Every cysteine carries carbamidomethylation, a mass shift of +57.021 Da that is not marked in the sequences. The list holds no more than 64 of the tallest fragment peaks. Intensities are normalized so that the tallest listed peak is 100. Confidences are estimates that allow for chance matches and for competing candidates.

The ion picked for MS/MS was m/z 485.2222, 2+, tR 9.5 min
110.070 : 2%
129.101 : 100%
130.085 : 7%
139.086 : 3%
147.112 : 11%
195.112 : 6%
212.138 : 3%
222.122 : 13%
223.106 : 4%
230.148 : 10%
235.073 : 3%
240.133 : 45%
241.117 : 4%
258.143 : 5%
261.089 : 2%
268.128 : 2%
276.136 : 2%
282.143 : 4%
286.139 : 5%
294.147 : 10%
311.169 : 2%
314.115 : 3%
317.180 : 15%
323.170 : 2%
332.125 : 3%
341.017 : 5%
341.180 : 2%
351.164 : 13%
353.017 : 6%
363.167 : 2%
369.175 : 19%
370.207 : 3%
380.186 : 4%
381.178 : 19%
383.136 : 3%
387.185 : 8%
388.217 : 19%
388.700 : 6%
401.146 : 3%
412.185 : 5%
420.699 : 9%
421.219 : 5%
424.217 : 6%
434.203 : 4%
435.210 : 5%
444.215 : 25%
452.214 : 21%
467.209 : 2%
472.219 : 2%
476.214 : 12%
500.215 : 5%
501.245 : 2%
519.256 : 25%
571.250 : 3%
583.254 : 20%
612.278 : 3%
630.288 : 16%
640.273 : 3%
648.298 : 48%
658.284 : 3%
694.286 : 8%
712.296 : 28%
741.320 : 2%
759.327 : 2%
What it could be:
#1 EKEMASM(+15.99)K [almost certain]
Chemical formula: C38H68N10O15S2 | Theoretical neutral mass: 968.4307 Da | Share of listed intensity explained: 76% | Organism: Homo sapiens | Observed mass: 968.430 Da
Peak identities: 147.112 [y1+], 294.147 [y2+], 381.178 [y3+], 452.214 [y4+], 583.254 [y5+], 712.296 [y6+], 420.699 [y7++], 258.143 [b2+], 387.185 [b3+], 129.101 [y1-H2O+], 130.085 [y1-NH3+], 276.136 [y2-H2O+], 317.180 [y3-CH4SO+], 363.167 [y3-H2O+], 388.217 [y4-CH4SO+], 434.203 [y4-H2O+], 519.256 [y5-CH4SO+], 648.298 [y6-CH4SO+], 694.286 [y6-H2O+], 388.700 [y7-CH4SO++], 412.185 [y7-NH3++], 240.133 [b2-H2O+], 241.117 [b2-NH3+], 369.175 [b3-H2O+], 500.215 [b4-H2O+], 571.250 [b5-H2O+], 658.284 [b6-H2O+], 759.327 [b7-CH4SO+], 230.148 [a2+], 476.214 [p-H2O++], 235.073 [int. SM(+15.99)], 261.089 [int. EM], 314.115 [int. EMA-H2O], 332.125 [int. EMA]

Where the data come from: Origin (species): Homo sapiens. Sample details: clinical group: histologically normal; time: adult; material: heart; extract: SDS-PAGE gel protein fractionation; method: gel fractionation, LTQ Orbitrap Elite; fraction: 05. Protease used: trypsin. Fragmentation was done with HCD.